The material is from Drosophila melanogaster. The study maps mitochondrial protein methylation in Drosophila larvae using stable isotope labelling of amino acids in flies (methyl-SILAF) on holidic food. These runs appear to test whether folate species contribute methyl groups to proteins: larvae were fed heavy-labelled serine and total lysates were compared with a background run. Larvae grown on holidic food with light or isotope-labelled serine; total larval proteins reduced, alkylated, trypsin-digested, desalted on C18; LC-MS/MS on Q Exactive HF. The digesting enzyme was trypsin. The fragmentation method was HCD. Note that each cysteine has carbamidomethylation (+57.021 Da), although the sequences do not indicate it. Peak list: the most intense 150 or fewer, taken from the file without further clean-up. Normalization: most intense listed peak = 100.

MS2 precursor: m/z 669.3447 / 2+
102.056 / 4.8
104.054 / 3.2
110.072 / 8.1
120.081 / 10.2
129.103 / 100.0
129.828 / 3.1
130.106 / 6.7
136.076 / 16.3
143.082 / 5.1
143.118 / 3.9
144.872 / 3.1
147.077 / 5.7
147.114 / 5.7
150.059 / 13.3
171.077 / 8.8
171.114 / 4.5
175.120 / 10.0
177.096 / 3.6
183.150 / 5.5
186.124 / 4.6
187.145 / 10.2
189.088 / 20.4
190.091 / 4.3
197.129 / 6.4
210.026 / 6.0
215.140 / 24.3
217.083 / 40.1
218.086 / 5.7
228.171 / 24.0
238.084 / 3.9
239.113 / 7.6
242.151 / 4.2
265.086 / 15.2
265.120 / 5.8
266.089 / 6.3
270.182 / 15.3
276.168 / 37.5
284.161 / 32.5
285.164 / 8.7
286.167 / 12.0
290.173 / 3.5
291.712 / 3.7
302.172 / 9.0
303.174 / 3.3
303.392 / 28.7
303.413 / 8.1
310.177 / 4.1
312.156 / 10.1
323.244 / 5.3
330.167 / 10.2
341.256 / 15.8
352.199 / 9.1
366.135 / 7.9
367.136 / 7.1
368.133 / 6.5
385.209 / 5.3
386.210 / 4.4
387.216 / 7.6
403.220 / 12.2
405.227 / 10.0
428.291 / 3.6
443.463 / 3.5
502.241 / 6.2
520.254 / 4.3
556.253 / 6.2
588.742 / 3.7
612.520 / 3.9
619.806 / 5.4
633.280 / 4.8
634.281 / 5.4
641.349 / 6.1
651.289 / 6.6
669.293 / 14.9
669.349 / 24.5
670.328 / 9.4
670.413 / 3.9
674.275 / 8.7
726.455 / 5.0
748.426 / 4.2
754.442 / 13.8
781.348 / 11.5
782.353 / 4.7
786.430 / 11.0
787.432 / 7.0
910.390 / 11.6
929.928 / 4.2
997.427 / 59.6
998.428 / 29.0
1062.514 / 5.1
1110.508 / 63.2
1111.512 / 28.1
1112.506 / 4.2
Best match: VKISEFENDTR
Est. probability: 99%
Calculated mass: 1336.6623 Da
Share of listed intensity explained: 34%
From protein: GH07286p (Dmel\CG13850, Q9VD14)
Location: 131-141
Precursor neutral mass: 1336.675 Da
Annotation: y9+ 1110.51; y8+ 997.43; y2+ 276.17; y8+ M+1 998.43; y9+ M+1 1111.51; b2+ 228.17; b3+ 341.26; y7+ 910.39; y6+ 781.35; int(ISE) 330.17; imm. F 120.08; int(ISE-H2O) 312.16; y1+ 175.12; y5+ 634.28; y10++ 619.81; b3-H2O+ 323.24; b9+ 1062.51; imm. E 102.06; y6+ M+1 782.35; y9+ M+2 1112.51; b4+ 428.29